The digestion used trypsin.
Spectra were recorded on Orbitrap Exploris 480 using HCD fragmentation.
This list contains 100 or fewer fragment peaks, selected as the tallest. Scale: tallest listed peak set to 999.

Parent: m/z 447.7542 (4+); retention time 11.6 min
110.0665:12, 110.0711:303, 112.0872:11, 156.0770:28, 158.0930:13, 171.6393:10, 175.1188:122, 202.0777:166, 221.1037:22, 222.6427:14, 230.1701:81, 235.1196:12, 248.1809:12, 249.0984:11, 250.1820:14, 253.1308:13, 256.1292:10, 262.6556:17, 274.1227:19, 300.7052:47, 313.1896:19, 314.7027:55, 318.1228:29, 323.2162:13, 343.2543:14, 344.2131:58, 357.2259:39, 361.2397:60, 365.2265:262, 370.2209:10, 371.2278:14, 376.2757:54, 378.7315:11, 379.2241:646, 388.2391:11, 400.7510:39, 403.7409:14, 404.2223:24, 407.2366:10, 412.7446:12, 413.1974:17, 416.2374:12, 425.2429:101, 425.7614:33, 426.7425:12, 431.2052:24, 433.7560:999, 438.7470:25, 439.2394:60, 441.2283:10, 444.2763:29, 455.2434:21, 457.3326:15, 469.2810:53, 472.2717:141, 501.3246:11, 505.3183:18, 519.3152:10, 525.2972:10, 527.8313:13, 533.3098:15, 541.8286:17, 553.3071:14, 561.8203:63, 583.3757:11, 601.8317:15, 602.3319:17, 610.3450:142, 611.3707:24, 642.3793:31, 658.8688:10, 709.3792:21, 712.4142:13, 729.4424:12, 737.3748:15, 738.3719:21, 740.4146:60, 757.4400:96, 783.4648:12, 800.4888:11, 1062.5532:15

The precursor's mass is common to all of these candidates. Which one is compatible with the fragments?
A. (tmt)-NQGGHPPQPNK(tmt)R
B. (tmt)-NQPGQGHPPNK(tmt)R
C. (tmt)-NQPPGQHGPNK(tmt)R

C
Count of matched b and y ions: 4 for A, 6 for B and 12 for C.

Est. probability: 99%
Fragment annotation:
* 110.0711 = imm. H
* 610.3450 = y9 2+
* 472.2717 = b2
* 175.1188 = y1
* 230.1701 = tag ion
* 561.8203 = y8 2+
* 344.2131 = b1
* 469.2810 = y6 2+
* 400.7510 = y5 2+
* 444.2763 = a2
* 455.2434 = b2-NH3
* 313.1896 = y6 3+
* 602.3319 = y9-NH3 2+ M+1
* 601.8317 = y9-NH3 2+
* 533.3098 = y7 2+
* 553.3071 = y8-NH3 2+
* 158.0930 = y1-NH3
* 783.4648 = y5-NH3
* 800.4888 = y5
* 112.0872 = imm. R-NH3
* 407.2366 = y9 3+
* 658.8688 = y10 2+